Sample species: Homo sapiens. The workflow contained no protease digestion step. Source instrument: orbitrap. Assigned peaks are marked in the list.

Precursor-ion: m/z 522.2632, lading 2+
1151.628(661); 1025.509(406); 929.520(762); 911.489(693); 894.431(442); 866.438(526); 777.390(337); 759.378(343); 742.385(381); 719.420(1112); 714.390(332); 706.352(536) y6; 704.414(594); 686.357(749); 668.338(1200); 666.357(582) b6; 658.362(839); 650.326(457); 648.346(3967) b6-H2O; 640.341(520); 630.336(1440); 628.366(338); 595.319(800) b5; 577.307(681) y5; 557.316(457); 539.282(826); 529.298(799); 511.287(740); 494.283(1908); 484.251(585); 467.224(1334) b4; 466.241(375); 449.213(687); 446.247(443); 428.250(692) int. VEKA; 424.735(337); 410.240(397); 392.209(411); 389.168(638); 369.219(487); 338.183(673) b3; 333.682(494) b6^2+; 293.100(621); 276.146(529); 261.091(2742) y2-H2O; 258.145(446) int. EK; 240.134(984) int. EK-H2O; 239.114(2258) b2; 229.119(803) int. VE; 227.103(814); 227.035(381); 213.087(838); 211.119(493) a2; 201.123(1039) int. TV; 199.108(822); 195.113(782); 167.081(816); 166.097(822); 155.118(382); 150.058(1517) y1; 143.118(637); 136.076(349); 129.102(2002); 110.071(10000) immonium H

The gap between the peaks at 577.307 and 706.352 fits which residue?
It works out to 129.045, which fits glutamate (E) (residue mass 129.043).

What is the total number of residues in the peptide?
The peptide is 9 residues long.

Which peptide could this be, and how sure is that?
HTVEKAVEM, very high

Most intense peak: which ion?
Peak m/z 110.071 -> immonium H: the immonium ion of histidine.

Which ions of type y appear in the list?
y1, y5 and y6.